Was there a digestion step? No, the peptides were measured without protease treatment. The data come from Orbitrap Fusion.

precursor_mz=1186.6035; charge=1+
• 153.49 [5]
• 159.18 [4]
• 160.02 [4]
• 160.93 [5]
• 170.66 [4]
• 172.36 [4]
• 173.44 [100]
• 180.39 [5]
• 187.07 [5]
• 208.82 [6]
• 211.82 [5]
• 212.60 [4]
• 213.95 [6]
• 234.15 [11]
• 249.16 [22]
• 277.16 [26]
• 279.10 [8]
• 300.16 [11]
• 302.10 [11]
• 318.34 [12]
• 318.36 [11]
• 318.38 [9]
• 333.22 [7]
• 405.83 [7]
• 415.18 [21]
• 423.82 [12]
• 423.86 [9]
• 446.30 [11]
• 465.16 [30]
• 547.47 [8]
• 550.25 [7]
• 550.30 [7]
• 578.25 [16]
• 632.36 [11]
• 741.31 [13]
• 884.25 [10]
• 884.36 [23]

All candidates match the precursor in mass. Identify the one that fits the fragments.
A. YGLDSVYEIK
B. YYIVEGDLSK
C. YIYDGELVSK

Answer: C, YIYDGELVSK. Matching b and y ions: 0 for A, 1 for B and 6 for C.

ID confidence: almost certain, 99%
Fragment assignments:
465.16,int(YDGE)
277.16,b2
249.16,a2
415.18,int(DGEL)
741.31,b6
234.15,y2
300.16,int(GEL)
446.30,y4
632.36,y6
302.10,int(DGE)
333.22,y3